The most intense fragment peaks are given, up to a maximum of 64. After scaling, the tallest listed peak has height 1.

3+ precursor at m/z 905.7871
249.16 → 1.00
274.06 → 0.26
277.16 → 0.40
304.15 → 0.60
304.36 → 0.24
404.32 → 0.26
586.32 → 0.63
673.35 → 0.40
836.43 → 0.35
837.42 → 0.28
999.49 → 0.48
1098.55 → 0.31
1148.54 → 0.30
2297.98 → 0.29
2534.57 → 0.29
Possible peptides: {"YLETYLNLHWANVVYYSPNEVK": "90%"}
Mods: none
Formula: C129H183N29O36
Calculated monoisotopic mass: 2714.3381 Da
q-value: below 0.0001
Matched peaks: 586.32: y5, 673.35: y6, 836.43: y7, 999.49: y8, 1098.55: y9, 277.16: b2, 249.16: a2

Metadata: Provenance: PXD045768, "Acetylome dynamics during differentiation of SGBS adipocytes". Sampled organism(s): Homo sapiens. Sample conditions: strain: SGBS; material: differentiating adipocytes (cells); treatment: adipogenic differentiation; extract: acetyl-lysine immunoaffinity enriched peptides. Protein digestion was performed with trypsin. The instrument was Q Exactive HF.